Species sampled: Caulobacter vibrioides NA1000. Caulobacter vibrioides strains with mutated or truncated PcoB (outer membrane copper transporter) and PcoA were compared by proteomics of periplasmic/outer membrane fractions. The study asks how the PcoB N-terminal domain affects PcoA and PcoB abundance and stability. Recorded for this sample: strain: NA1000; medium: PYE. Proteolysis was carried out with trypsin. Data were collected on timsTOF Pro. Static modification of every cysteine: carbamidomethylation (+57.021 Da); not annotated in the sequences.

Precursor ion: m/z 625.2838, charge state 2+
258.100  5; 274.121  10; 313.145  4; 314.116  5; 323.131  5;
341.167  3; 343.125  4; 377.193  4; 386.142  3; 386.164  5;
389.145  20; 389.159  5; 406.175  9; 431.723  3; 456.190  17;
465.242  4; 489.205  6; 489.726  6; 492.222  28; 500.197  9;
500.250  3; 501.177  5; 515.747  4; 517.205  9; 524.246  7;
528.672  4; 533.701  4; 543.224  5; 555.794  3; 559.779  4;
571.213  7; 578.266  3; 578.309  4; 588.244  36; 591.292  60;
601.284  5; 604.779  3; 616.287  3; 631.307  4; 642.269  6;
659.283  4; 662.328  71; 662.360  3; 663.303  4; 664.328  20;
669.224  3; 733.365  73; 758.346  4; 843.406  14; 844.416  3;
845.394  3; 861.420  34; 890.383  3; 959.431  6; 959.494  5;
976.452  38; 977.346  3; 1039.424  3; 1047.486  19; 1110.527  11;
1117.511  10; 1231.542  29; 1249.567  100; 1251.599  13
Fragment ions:
* 377.193 = y3
* 492.222 = y4
* 591.292 = y5
* 662.328 = y6
* 733.365 = y7
* 861.420 = y8
* 976.452 = y9
* 1047.486 = y10
* 524.246 = y10 2+
* 274.121 = b3
* 389.145 = b4
* 517.205 = b5
* 588.244 = b6
* 659.283 = b7
* 758.346 = b8
* 843.406 = y8-H2O
* 959.431 = y9-NH3
* 571.213 = b6-NH3
* 616.287 = precursor-H2O 2+
* 1249.567 = precursor
* 386.164 = int AADQ
* 844.416 = y8-H2O 13C
Assignment: MAADQAAVDAMR [firm, 99%]
Modified residues: none; Molecular formula: C49H84N16O18S2; Monoisotopic mass: 1248.5591 Da; Explained intensity: 68%; Taxon: Caulobacter vibrioides; Specificity: one end was not made by the enzyme